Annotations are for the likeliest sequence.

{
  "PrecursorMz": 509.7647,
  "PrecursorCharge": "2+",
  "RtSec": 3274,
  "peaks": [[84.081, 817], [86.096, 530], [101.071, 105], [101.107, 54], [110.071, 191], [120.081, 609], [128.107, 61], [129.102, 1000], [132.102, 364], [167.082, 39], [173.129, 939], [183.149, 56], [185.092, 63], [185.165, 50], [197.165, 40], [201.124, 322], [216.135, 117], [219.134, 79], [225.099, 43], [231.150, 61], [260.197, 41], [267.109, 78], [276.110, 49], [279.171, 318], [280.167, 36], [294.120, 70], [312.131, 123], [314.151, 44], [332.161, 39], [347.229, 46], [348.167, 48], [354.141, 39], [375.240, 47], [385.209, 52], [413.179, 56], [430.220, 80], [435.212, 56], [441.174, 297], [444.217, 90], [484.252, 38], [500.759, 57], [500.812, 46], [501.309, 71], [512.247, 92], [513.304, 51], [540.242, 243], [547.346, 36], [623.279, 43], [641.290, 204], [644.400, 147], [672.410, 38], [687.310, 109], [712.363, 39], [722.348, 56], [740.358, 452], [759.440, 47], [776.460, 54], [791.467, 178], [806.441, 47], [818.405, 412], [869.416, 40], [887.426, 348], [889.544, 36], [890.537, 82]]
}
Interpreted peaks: 132.10 y1, 279.17 y2, 818.41 y7, 201.12 b2, 512.25 b5, 641.29 b6, 740.36 b7, 887.43 b8, 444.22 b8^2, 623.28 b6-H2O, 722.35 b7-H2O, 869.42 b8-H2O, 435.21 b8-H2O^2, 173.13 a2, 484.25 a5, 712.36 a7, 500.76 prec-H2O^2, 225.10 int(SH), 267.11 int(HE), 294.12 int(SSH-H2O), 312.13 int(SSH), 354.14 int(SHE), 441.17 int(SSHE), 86.10 immonium L/I, 110.07 immonium H, 120.08 immonium F
Peptide call: TVSSHEVFL
Reliability: 0.65
Other candidates: VTDSHTVFI (0.30)
Precursor neutral mass: 1017.515 Da
Another precursor seems to contribute: KVFPSISKL [z=2] - 260.20 y2, 347.23 y3, 375.24 b3, 547.35 y5, 644.40 y6, 672.41 b6, 759.44 b7, 791.47 y7, 890.54 y8

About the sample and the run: The sample analysed here came from Homo sapiens. No protease was added before measurement. Acquired on Orbitrap Fusion with HCD.